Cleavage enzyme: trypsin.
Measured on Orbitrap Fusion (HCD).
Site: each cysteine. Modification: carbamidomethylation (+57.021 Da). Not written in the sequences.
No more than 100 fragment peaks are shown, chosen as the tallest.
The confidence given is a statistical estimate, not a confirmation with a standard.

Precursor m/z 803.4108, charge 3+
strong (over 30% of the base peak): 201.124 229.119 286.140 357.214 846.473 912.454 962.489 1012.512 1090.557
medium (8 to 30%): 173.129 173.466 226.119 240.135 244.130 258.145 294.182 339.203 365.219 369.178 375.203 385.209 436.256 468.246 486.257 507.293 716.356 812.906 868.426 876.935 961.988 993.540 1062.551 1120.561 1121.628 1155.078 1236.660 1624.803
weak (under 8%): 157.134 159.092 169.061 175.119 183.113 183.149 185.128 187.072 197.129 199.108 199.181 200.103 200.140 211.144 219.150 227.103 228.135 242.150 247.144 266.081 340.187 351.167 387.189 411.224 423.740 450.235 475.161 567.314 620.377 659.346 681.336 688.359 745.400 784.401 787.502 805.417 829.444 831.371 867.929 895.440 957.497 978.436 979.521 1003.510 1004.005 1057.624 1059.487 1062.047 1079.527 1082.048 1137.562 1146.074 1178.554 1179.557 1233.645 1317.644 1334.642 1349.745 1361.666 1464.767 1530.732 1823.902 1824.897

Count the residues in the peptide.
22 residues.

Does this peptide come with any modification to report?
No modifications to list.

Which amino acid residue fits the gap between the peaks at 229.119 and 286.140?
The distance between the peaks is 57.021, which fits the residue mass of glycine (G), 57.021.

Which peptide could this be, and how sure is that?
VEGVTVAQCDIDKFPEIAAAFK
Certainty: 0.99

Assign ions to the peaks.
157.134: internal IA-CO
169.061: internal EG-H2O
183.113: y3++
185.128: internal IA
187.072: internal EG
199.108: internal PE-CO
200.103: internal AQ
201.124: a2
227.103: internal PE
229.119: b2
244.130: internal DK
258.145: a3
286.140: b3
294.182: y2
340.187: internal PEI
357.214: a4
365.219: y3
385.209: b4
387.189: internal EGVT
411.224: internal PEIA
423.740: y8++
436.256: y4
468.246: b5-H2O
475.161: internal AQCD
486.257: b5
507.293: y5
567.314: b6-H2O
620.377: y6
812.906: y14++
829.444: y8-NH3
846.473: y8
867.929: y15-H2O++
868.426: y15-NH3++
876.935: y15++
912.454: y16++
961.988: y17++
962.489: y17++ isotope
993.540: y9
1003.510: y18-H2O++
1004.005: y18-NH3++
1012.512: y18++
1059.487: b10
1062.047: y19++
1062.551: y19++ isotope
1082.048: y20-NH3++
1090.557: y20++
1121.628: y10
1146.074: y21-H2O++
1155.078: y21++
1236.660: y11
1349.745: y12
1464.767: y13
1624.803: y14
1823.902: y16
1824.897: y16 isotope

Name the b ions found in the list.
b2, b3, b4, b5 and b10.